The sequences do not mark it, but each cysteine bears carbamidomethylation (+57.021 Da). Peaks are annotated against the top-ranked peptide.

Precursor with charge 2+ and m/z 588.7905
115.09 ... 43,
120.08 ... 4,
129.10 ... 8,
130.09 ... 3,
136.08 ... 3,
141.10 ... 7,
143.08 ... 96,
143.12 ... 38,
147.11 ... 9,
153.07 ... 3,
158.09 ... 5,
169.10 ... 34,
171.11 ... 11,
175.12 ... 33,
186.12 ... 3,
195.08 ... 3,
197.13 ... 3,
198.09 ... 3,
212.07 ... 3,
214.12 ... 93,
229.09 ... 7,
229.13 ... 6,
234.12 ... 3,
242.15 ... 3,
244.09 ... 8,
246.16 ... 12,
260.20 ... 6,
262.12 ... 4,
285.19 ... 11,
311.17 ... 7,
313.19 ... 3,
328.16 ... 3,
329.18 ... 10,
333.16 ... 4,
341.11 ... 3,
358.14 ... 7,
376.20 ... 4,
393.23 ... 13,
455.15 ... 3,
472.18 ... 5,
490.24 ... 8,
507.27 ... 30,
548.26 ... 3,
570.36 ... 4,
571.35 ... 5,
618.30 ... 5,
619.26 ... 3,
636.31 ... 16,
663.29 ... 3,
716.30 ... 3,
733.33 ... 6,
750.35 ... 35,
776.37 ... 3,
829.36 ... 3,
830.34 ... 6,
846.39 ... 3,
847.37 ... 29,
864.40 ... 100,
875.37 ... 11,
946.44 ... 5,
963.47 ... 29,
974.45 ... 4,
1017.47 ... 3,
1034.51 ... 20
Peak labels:
y1	175.12
y2	246.16
y3	393.23
y4	507.27
y5	636.31
y6	750.35
y7	864.40
y8	963.47
y9	1034.51
b2	143.08
b3	214.12
b4	313.19
y1-NH3	158.09
y2-NH3	229.13
y3-NH3	376.20
y4-NH3	490.24
y5-H2O	618.30
y6-NH3	733.33
y7-H2O	846.39
y7-NH3	847.37
y8-NH3	946.44
y9-NH3	1017.47
a2	115.09
a3	186.12
a4	285.19
int AV-CO	143.12
int AV	171.11
int NN	229.09
int NF-CO	234.12
int AAV	242.15
int NE	244.09
int NF	262.12
int VNN	328.16
int NFA	333.16
int NNE	358.14
int NNEN	472.18
F immonium	120.08
Candidate: AAAVNNENFAR
Probability: 99%
PTMs: none | Calculated monoisotopic mass: 1175.5683 Da | Explained intensity: 82% | Bond coverage: 9 of 10 | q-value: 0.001 | Order taken from the database: none

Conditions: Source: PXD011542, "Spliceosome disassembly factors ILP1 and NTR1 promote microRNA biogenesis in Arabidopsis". Organism(s): Arabidopsis thaliana. Digestion was done with trypsin. MS instrument: LTQ Orbitrap Elite | fragmentation: HCD.